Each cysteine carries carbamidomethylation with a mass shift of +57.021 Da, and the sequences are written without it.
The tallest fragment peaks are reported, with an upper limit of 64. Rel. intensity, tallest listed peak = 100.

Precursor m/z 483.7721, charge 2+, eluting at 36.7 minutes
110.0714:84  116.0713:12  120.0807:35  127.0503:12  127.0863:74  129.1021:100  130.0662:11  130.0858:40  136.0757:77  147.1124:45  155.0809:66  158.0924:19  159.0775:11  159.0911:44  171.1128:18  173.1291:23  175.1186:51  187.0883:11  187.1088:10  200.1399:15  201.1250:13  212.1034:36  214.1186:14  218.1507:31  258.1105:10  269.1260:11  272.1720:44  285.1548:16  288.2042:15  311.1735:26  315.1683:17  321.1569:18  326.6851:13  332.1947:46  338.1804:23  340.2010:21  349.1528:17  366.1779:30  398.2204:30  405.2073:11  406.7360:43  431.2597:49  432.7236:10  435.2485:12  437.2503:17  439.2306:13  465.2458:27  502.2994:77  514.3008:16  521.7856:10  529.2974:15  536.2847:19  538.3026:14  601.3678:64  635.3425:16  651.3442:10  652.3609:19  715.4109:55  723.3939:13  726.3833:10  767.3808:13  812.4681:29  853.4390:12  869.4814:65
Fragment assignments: y1 = 147.11 | y2 = 218.15 | y3 = 332.19 | y4 = 431.26 | y5 = 502.30 | y6 = 601.37 | y7 = 715.41 | y8 = 812.47 | y8++ = 406.74 | y9 = 869.48 | y9++ = 435.25 | b2 = 155.08 | b4 = 366.18 | b5 = 465.25 | b6 = 536.28 | b7 = 635.34 | y1-H2O = 129.10 | y1-NH3 = 130.09 | y2-H2O = 200.14 | y2-NH3 = 201.13 | y3-NH3 = 315.17 | y8-NH3++ = 398.22 | b4-NH3 = 349.15 | a2 = 127.09 | a4 = 338.18 | a5 = 437.25 | internal VA = 171.11 | internal PN = 212.10 | internal NV = 214.12 | internal GPN = 269.13 | internal NVA = 285.15 | internal PNV = 311.17
Proposed peptides:
* PGPNVAVNAK - 99%
Molecular formula: C42H71N13O13
Precursor error: +0.2 ppm
Share of listed intensity explained: 62%
Bonds covered: 9 of 9
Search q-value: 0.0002
Protein: Basement membrane-specific heparan sulfate proteoglycan core protein (HSPG2, P98160)
Taxon: Homo sapiens
Precursor neutral mass: 965.530 Da
Order not shown by the fragments: none

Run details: The specimen is from Homo sapiens. Sample details: material: urine; method: Orbitrap Exploris 480, FAIMS 3 compensation voltages, 180 min gradient. The proteins underwent trypsin digestion. Ion dissociation was performed by HCD.